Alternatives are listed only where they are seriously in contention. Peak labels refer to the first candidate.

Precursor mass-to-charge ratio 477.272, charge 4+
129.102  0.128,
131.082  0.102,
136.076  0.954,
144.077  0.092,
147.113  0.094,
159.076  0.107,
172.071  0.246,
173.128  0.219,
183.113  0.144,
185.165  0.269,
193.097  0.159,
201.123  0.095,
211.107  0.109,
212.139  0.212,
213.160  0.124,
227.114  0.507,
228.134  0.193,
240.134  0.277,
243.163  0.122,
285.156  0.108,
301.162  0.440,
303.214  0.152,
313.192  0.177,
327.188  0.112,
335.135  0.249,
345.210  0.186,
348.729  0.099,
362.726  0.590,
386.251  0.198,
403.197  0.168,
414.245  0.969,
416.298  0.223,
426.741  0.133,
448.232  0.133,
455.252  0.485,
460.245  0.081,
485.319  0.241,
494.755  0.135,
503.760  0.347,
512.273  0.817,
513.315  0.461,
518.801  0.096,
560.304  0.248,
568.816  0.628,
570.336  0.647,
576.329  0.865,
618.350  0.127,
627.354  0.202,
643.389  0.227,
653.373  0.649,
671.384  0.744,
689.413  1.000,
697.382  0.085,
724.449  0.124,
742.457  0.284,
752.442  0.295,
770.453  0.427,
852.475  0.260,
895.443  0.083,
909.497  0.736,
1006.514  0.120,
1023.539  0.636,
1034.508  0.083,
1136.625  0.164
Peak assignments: y1 +K (147.113); y2 +R (303.214); y3 +L (416.298); y4 +C[Carbamidomethyl] (576.329); y5 +L (689.413); y5^2 (345.210); y6 +Y (852.475); y6^2 (426.741); y7 +G (909.497); y7^2 (455.252); y8 +N (1023.539); y8^2 (512.273); y9 +L (1136.625); y9^2 (568.816); y10^2 +V (618.350); y12^2 +GT (697.382); b2 +[Carbamidomethyl]-SR (301.162); b3 +L (414.245); b4 +V (513.315); b5 +G (570.336); b6 +T (671.384); b7 +V (770.453); y1-H2O (129.102); y8-NH3 (1006.514); y8-NH3^2 (503.760); y9-NH3^2 (560.304); b6-H2O (653.373); b6-H2O^2 (327.188); b7-H2O (752.442); b10-H2O^2 (518.801); a3 (386.251); a4 (485.319); a6 (643.389); a7 (742.457); GT-CO internal (131.082); NG-CO internal (144.077); GT internal (159.076); NG internal (172.071); TV-CO internal (173.128); TV-H2O internal (183.113); LV-CO internal (185.165); TV internal (201.123); LV internal (213.160); LN internal (228.134); LNG internal (285.156); NGY internal (335.135); Y immonium (136.076)
Shortlist:
#1 [Carbamidomethyl]-SRLVGTVLNGYLC[Carbamidomethyl]LRK 0.65
Observed mass: 1905.059 Da

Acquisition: Proteins were digested with trypsin. Fragment spectra were generated by HCD and measured on Orbitrap Exploris 480.